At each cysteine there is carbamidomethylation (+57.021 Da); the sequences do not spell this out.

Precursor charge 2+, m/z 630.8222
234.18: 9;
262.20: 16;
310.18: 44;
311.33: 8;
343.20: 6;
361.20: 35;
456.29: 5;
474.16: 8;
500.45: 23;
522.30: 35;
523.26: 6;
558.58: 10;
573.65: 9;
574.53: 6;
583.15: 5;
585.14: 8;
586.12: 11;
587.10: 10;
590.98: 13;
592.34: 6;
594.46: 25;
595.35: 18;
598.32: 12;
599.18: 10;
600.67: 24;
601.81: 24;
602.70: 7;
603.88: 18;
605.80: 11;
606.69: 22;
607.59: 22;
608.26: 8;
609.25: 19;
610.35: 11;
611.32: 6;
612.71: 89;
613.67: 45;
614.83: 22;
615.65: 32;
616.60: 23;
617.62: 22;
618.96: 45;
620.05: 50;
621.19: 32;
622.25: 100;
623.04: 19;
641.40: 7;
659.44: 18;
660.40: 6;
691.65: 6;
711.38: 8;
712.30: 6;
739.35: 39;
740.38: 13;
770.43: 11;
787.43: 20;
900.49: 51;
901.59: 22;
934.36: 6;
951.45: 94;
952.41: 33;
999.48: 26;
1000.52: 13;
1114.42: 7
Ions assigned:
310.18,y2 +YK
522.30,y4 +PD
659.44,y5 +H
787.43,y6 +Q
900.49,y7 +L
999.48,y8 +V
500.45,y8++
262.20,b2 +NF
361.20,b3 +V
474.16,b4 +L
739.35,b6 +QH
951.45,b8 +PD
1114.42,b9 +Y
641.40,y5-H2O
343.20,b3-H2O
456.29,b4-H2O
934.36,b8-NH3
234.18,a2
711.38,a6
622.25,p-H2O++
523.26,y4 iso1
660.40,y5 iso1
740.38,b6 iso1
901.59,y7 iso1
952.41,b8 iso1
1000.52,y8 iso1
Interpretation: NFVLQHPDYK (prob. 99%)
Modifications: none
Explained intensity: 47%
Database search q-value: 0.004
From protein: Glutamate--cysteine ligase (GSH1, P32477)
Taxon: Saccharomyces cerevisiae

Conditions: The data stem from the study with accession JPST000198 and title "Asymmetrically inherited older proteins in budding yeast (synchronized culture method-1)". Origin (species): Saccharomyces cerevisiae. Conditions of this sample: material: daughter cells; treatment: alpha-factor synchronization; time: one cell cycle after G1 release; fraction: fraction 14. Digestion: trypsin. Data acquired on LTQ Orbitrap. Fragment tolerance: 0.5 m/z.